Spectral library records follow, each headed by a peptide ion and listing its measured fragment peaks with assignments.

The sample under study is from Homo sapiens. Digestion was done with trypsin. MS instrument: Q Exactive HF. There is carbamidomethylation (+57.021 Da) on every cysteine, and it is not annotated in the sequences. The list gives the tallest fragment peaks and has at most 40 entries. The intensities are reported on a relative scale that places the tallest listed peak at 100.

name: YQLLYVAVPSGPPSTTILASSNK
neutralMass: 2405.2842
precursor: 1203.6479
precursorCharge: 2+
msms:
- [1726.9613, 5]
- [1627.8708, 9]
- [1626.9076, 12]
- [1555.8315, 9, "y16"]
- [1456.7633, 100, "y15"]
- [1439.7626, 8, "y15-NH3"]
- [1438.7574, 8, "y15-H2O"]
- [1272.6715, 10, "y13"]
- [1215.6648, 11, "y12"]
- [1022.5488, 7]
- [951.4998, 4]
- [933.5021, 4, "b8-NH3"]
- [851.4675, 8, "b7"]
- [838.4399, 5]
- [837.4564, 6]
- [787.4736, 6]
- [780.4342, 6, "b6"]
- [752.4075, 5]
- [688.4081, 9]
- [681.3628, 6, "b5"]
- [671.3835, 4]
- [619.3447, 7, "y6"]
- [589.3370, 4]
- [518.3047, 7, "b4"]
- [506.2575, 6, "y5"]
- [490.3045, 5, "a4"]
- [447.2617, 6, "int. LYVA"]
- [405.2106, 21, "b3"]
- [390.2396, 5, "int. LLY"]
- [355.2355, 5, "int. QLL"]
- [334.1760, 6, "int. YVA"]
- [292.1295, 19, "b2"]
- [227.1760, 5, "int. LL"]
- [204.0866, 18]
- [186.0762, 6]
- [168.0661, 7]
- [161.8654, 5]
- [138.0546, 17]
- [136.0758, 9, "imm(Y)"]
- [126.0553, 8]
How sure: secure

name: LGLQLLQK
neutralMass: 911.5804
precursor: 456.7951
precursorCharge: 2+
msms:
- [799.4990, 100, "y7"]
- [782.4677, 11, "y7-NH3"]
- [742.4785, 27, "y6"]
- [629.3947, 37, "y5"]
- [612.3674, 33, "y5-NH3"]
- [611.3858, 13]
- [525.3375, 19, "b5"]
- [501.3356, 39, "y4"]
- [497.3454, 7, "a5"]
- [480.3169, 9]
- [477.2405, 7]
- [412.2531, 32, "b4"]
- [395.2273, 8, "b4-NH3"]
- [388.2534, 29, "y3"]
- [384.2584, 6, "a4"]
- [367.2354, 8]
- [355.2324, 23, "int. LQL"]
- [299.1701, 37, "int. GLQ"]
- [284.1960, 8, "b3"]
- [283.1752, 7]
- [275.1703, 33, "y2"]
- [258.1429, 29, "y2-NH3"]
- [257.1597, 20, "y2-H2O"]
- [242.1483, 41, "int. LQ"]
- [240.1339, 9]
- [231.0951, 17]
- [227.1750, 8, "int. LL"]
- [214.1542, 7, "int. LQ-CO"]
- [200.1391, 12]
- [199.1800, 11, "int. LL-CO"]
- [175.1182, 14]
- [171.1119, 39, "b2"]
- [147.1119, 37, "y1"]
- [143.1170, 35, "a2"]
- [136.0749, 16]
- [131.1170, 16]
- [130.0855, 20, "y1-NH3"]
- [129.1014, 39, "y1-H2O"]
- [120.0800, 31]
- [110.0709, 10]
How sure: secure

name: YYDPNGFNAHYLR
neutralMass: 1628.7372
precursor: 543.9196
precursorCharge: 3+
msms:
- [1102.5117, 3]
- [1091.5361, 11, "y9"]
- [977.4945, 14, "y8"]
- [920.4786, 5, "y7"]
- [912.4647, 3]
- [773.4051, 13, "y6"]
- [659.3607, 7, "y5"]
- [613.3033, 5]
- [594.7994, 8, "y10(2+)"]
- [588.3254, 8, "y4"]
- [586.2868, 6, "y10-NH3(2+)"]
- [565.3082, 3]
- [546.2729, 3, "y9(2+)"]
- [537.7556, 3, "y9-NH3(2+)"]
- [535.2803, 5]
- [489.2547, 4, "y8(2+)"]
- [474.2837, 5]
- [451.2685, 7, "y3"]
- [371.1719, 3]
- [327.1318, 3, "b2"]
- [299.1392, 21, "a2"]
- [288.2023, 5, "y2"]
- [269.1247, 3, "int. PNG"]
- [244.1638, 3]
- [219.1481, 4]
- [212.1031, 6, "int. PN"]
- [201.1231, 3]
- [185.1644, 3]
- [185.0912, 5]
- [175.1189, 18, "y1"]
- [167.0810, 4]
- [158.0924, 3, "y1-NH3"]
- [147.1127, 6]
- [136.0757, 100, "imm(Y)"]
- [130.0861, 3]
- [129.1022, 13]
- [120.0808, 20, "imm(F)"]
- [119.0492, 3]
- [115.0864, 3]
- [110.0713, 9, "imm(H)"]
How sure: secure

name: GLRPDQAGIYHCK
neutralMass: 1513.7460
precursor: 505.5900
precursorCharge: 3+
msms:
- [848.4124, 11, "y7"]
- [823.4004, 32]
- [795.4149, 51, "b8"]
- [777.3743, 46, "y6"]
- [767.4376, 21]
- [717.3559, 21]
- [701.8290, 34]
- [667.3541, 48, "b6"]
- [607.2654, 49, "y4"]
- [561.3147, 12]
- [556.3230, 29]
- [539.2953, 68, "b5"]
- [497.2461, 13, "int. RPDQ"]
- [471.2406, 12]
- [444.2011, 46, "y3"]
- [427.7122, 14]
- [384.2253, 19]
- [334.1795, 14, "b6(2+)"]
- [327.2170, 17, "b3"]
- [307.1442, 57, "y2"]
- [304.1373, 14, "y4(2+)"]
- [301.1294, 18, "int. YH"]
- [298.0983, 15, "int. HC"]
- [247.1584, 11]
- [215.1390, 25]
- [201.1234, 17]
- [197.1285, 18]
- [187.1090, 14]
- [175.1195, 51]
- [173.1292, 13]
- [171.1132, 20, "b2"]
- [159.1132, 47]
- [154.0866, 15]
- [147.1129, 41, "y1"]
- [143.1182, 54, "a2"]
- [136.0760, 69, "imm(Y)"]
- [130.0866, 33, "y1-NH3"]
- [129.1025, 100, "y1-H2O"]
- [120.0810, 42]
- [110.0715, 74, "imm(H)"]
How sure: secure